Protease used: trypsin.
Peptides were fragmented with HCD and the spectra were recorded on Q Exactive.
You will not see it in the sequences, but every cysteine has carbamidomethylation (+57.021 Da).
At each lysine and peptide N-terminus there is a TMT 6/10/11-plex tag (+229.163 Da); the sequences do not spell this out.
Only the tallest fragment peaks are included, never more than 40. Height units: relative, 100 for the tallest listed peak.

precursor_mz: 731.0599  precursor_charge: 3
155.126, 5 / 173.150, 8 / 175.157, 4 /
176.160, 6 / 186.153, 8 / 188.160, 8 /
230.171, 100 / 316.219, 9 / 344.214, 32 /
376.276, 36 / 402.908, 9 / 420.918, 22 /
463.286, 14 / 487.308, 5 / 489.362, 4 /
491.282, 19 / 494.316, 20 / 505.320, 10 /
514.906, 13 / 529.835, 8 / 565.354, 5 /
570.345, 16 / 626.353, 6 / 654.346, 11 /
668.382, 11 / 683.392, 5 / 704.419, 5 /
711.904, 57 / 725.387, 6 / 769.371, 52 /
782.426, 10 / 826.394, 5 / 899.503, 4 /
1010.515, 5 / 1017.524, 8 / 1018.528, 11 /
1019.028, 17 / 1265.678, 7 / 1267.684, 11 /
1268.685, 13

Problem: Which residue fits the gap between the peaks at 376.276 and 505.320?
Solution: The two peaks differ by 129.044; this matches glutamate (E), residue mass 129.043.

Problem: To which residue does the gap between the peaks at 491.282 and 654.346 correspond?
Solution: A difference of 163.064 is observed; it matches tyrosine (Y), residue mass 163.063.

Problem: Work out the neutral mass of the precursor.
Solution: 2190.158 Da, where the mass equals 3 times (m/z − 1.00728).

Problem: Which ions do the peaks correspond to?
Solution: 376.276 y1 | 505.320 y2 | 668.382 y3 | 782.426 y4 | 570.345 y5^2+ | 683.392 y7^2+ | 711.904 y8^2+ | 344.214 b1 | 491.282 b2 | 654.346 b3 | 769.371 b4 | 826.394 b5 | 487.308 y2-H2O | 316.219 a1 | 463.286 a2 | 626.353 a3 | 725.387 p-NH3^3+ | 230.171 whole tag

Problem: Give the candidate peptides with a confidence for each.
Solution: NFYDGPEKNYEK, 99%

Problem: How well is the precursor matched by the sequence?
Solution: The computed m/z is 731.0595; the error is therefore +0.6 ppm.